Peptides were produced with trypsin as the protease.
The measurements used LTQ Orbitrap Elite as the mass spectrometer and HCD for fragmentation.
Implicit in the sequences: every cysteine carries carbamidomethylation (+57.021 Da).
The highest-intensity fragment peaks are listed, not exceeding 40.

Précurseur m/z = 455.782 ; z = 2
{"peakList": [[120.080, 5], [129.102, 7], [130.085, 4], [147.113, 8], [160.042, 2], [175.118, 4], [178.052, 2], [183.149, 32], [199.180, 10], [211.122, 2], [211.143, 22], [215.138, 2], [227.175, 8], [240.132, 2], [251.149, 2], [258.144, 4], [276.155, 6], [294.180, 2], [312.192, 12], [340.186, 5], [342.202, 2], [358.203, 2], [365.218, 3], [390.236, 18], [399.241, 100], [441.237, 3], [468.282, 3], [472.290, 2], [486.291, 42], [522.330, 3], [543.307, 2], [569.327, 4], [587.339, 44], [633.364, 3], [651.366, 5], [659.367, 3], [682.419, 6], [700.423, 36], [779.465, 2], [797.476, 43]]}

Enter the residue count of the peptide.
The peptide is 8 residues long.

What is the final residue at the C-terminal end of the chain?
K (lysine).

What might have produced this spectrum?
{"IPLTPIEK": "99%"}

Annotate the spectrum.
147.113 = y1; 276.155 = y2; 486.291 = y4; 587.339 = y5; 700.423 = y6; 797.476 = y7; 399.241 = y7²⁺; 211.143 = b2; 522.330 = b5; 129.102 = y1-H2O; 130.085 = y1-NH3; 258.144 = y2-H2O; 468.282 = y4-H2O; 569.327 = y5-H2O; 682.419 = y6-H2O; 342.202 = y6-NH3²⁺; 779.465 = y7-H2O; 390.236 = y7-H2O²⁺; 183.149 = a2; 215.138 = internal LT; 294.180 = internal PLT-H2O; 312.192 = internal PLT; 340.186 = internal PIE; 441.237 = internal TPIE; 651.366 = internal PLTPIE

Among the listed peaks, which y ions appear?
y1, y2, y4, y5, y6 and y7.